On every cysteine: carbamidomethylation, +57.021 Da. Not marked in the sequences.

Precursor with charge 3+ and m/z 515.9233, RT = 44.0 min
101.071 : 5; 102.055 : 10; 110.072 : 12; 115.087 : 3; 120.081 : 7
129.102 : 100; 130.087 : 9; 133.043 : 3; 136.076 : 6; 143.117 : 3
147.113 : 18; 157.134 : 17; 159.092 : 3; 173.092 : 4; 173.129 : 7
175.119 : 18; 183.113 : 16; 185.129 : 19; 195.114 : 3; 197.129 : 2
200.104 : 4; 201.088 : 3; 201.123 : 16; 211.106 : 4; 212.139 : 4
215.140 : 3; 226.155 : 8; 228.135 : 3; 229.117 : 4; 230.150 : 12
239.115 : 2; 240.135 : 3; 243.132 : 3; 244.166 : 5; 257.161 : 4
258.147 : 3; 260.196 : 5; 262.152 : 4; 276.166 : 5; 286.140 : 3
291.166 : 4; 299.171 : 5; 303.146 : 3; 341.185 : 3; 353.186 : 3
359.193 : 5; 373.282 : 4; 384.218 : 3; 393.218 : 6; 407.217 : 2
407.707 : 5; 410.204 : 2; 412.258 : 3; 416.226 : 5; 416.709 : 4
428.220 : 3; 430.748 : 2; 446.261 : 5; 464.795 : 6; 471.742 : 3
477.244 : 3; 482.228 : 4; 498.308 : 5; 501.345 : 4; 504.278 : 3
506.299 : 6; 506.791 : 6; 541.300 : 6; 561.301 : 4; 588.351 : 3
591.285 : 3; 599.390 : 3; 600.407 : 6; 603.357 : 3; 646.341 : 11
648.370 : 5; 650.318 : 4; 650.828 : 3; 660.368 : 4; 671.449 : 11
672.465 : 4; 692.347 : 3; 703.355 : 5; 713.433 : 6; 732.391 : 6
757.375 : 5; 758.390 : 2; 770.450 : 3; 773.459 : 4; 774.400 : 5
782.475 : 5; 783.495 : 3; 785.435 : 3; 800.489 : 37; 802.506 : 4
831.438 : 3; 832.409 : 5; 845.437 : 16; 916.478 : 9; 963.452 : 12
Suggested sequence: EVEPKPSSTNWGSK - strong
PTMs: none; Formula: C67H104N18O24; Monoisotopic mass: 1544.7471 Da; Precursor error: +0.6 ppm; Intensity explained: 29%; Protein match: Actin-related protein 2/3 complex subunit (DPMN_024500, A0A9D4RBN6); Precursor neutral mass: 1544.748 Da; Order not shown by the fragments: E1-V2, E3-K5, P6-T9, G12-S13
Identified fragments: {"129.102": "y(1)-18", "147.113": "y(1)", "201.123": "a(2)", "963.452": "y(9)", "102.055": "a(1)", "130.087": "y(1)-17", "650.318": "y(12)-18(2+)", "211.106": "b(2)-18", "291.166": "y(3)", "229.117": "b(2)", "482.228": "y(9)(2+)", "591.285": "y(5)", "477.244": "y(4)", "159.092": "W immonium"}
Likely also present: TKEAVQLLK (2+, m/z 515.32): b(2) 230.150, y(2) 260.196, b(3) 359.193, y(3) 373.282, y(5) 600.407, y(7) 800.489

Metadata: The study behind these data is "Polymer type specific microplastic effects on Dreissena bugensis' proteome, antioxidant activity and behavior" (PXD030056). The sample was sourced from Dreissena rostriformis bugensis. Experimental condition: material: digestive gland. Digestion enzyme: trypsin. Recorded on Q Exactive HF-X.